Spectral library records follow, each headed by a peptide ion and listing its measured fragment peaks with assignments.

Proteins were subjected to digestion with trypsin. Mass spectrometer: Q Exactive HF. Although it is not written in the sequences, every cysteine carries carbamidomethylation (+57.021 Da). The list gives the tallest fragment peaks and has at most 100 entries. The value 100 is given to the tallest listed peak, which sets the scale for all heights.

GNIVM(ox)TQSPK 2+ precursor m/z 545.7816
257.16	100 "a3"
742.41	71 "y7-CH4SO"
388.71	58
127.05	52
806.41	52 "y7"
144.08	37 "a2"
691.32	34
331.20	27 "y3"
244.17	27 "y2"
643.34	25 "y6-CH4SO"
707.34	24 "y6"
172.07	24 "b2"
285.16	20 "b3"
560.30	20 "y5"
240.13	17
297.16	16
198.12	14
166.09	13
212.14	13
129.10	13 "y1-H2O"
147.11	13 "y1"
929.48	10
145.06	10
346.16	10
201.12	9
865.47	9
143.12	9
101.07	9 "imm Q"
310.17	7
542.30	7 "y5-H2O"
332.16	7
493.25	6
130.09	6 "y1-NH3"
136.08	6
724.40	6
175.12	6
459.25	6 "y4"
226.15	6 "y2-H2O"
593.32	5
323.16	5
182.08	5
379.70	5
228.14	5
365.19	5
268.13	5 "b3-NH3"
442.23	5 "y4-NH3"
563.25	5
501.29	5
247.11	5
195.11	5
165.05	4
317.14	4 "TQS internal"
293.15	4
467.29	4
788.39	4 "y7-H2O"
499.25	3
538.22	3
266.16	3
804.40	3
380.20	3
230.11	3
348.16	3 "VM(ox)T internal"
167.09	3
294.16	3
284.16	3
689.33	3 "y6-H2O"
185.09	3
855.49	3 "y8-CH4SO"
756.42	3
725.39	3
464.18	3 "M(ox)TQS internal"
625.33	3
323.65	3
339.20	3
543.29	3
204.13	3
441.25	3 "y4-H2O"
314.65	3
256.16	3
185.16	2
403.71	2 "y7++"
337.20	2
265.15	2
127.09	2
183.11	2
400.18	2
594.31	2
246.18	2
253.19	2
274.10	2
481.24	2
500.25	2
384.22	2 "b4"
359.20	2
715.38	2
816.39	2
199.07	2
178.05	2
527.26	2
438.24	2
Posterior probability: 0.99